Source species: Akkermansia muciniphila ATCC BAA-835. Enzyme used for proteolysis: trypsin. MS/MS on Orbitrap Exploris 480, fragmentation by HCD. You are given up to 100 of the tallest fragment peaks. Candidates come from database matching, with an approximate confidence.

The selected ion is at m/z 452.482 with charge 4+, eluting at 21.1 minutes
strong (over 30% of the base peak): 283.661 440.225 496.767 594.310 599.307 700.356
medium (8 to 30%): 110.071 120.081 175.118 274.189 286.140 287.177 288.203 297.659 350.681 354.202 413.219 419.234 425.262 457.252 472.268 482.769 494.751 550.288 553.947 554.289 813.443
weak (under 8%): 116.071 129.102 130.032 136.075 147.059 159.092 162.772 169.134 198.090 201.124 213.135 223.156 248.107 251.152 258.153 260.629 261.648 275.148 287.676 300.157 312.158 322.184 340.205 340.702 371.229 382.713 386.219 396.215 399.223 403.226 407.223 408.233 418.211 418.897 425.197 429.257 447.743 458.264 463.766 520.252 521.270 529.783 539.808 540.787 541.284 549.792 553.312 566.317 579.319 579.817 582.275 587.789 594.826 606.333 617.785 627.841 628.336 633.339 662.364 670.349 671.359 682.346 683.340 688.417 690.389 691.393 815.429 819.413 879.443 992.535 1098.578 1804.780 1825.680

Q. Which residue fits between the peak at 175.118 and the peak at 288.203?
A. The interval measures 113.085 and matches leucine or isoleucine (L/I), residue mass 113.084.

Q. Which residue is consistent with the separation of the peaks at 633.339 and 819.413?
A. The spacing comes out at 186.074. That corresponds to tryptophan (W), residue mass 186.079.

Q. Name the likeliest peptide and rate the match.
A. FTRDIWYHDERIR [99%]

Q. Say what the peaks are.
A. 110.071 [immonium H]; 494.751 [y7++]; 175.118 [y1]; 288.203 [y2]; 287.177 [y4++]; 413.219 [y6++]; 553.947 [y12+++]; 120.081 [immonium F]; 520.252 [b4]; 587.789 [y8++]; 159.092 [immonium W]; 633.339 [b5]; 136.075 [immonium Y]; 819.413 [b6]; 617.785 [b9++]; 260.629 [b4++]

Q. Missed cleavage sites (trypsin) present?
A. Number missed: 2, directly after R3 and R11.

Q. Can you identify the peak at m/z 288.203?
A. The m/z 288.203 peak is y2, meaning the last 2 residues (IR), charge 1+.

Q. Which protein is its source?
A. ErfK/YbiS/YcfS/YnhG family protein (Amuc_0515, B2UNY3), residues 54 to 66.

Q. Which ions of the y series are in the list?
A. y1, y2, y4, y6, y7, y8 and y12.